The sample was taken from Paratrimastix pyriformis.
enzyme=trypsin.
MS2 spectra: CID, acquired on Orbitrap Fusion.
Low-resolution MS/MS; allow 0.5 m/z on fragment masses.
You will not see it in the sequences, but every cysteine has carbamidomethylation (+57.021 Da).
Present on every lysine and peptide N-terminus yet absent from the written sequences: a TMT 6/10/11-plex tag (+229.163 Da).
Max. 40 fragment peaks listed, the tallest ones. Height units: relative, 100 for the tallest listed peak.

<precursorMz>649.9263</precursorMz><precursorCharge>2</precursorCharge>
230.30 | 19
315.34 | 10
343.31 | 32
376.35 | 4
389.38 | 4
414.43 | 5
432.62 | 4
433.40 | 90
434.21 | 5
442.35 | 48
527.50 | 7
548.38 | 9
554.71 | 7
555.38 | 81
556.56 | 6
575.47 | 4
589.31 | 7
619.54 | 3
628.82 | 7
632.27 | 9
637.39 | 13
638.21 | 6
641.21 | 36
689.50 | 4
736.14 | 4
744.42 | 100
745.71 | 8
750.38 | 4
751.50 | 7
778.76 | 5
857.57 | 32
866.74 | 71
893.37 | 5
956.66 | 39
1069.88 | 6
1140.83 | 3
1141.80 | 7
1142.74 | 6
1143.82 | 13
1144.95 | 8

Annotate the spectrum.
376.35 -> y1 +K, 433.40 -> y2 +G, 548.38 -> y3 +D, 744.42 -> y5 +PV, 857.57 -> y6 +L, 956.66 -> y7 +V, 343.31 -> b1 +I, 442.35 -> b2 +V, 555.38 -> b3 +L, 751.50 -> b5 +PV, 866.74 -> b6 +D, 315.34 -> a1, 414.43 -> a2, 527.50 -> a3, 641.21 -> prec-H2O 2+, 434.21 -> y2 13C, 556.56 -> b3 13C

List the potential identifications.
IVLPVDGK
Conf.: 99%
Alternatives: none found

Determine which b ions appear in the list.
b1, b2, b3, b5 and b6.

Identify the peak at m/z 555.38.
It is b3 at m/z 555.38: the first 3 residues (IVL), charge 1+.

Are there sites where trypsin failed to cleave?
No missed sites.